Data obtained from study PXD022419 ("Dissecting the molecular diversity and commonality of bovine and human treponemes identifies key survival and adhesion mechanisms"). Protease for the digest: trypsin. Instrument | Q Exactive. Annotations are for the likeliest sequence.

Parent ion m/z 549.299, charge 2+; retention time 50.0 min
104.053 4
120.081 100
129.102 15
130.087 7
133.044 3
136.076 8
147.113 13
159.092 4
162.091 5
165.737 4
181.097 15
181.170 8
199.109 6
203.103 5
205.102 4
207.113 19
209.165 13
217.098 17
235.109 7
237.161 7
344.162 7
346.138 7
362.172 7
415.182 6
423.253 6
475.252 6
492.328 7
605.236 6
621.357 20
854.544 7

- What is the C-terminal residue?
  Lysine [K].

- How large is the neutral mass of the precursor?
  1096.583 Da. Working: subtract the proton mass 1.00728 from the m/z, then multiply by 2.

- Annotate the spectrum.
  y1 +K at 147.113 | y3 +YL at 423.253 | y5 +PT at 621.357 | b2 +FS at 235.109 | y1-H2O at 129.102 | y1-NH3 at 130.087 | b2-H2O at 217.098 | b3-H2O at 346.138 | a2 at 207.113 | int(PT-H2O) at 181.097 | int(PT) at 199.109 | int(PTY-H2O) at 344.162 | int(PTY) at 362.172 | int(IPTY) at 475.252 | imm F at 120.081 | imm Y at 136.076

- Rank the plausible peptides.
  * FSEIPTYLK	0.95

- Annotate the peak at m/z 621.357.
  m/z: 621.357 | Ion: y5 | Description: the last 5 residues (PTYLK), charge 1+

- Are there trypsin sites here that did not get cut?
  None.

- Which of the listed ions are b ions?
  b2.

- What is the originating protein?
  EF-hand domain-containing protein (HMPREF9195_01865, A0AA87NL08, Treponema medium), residues 712 to 720.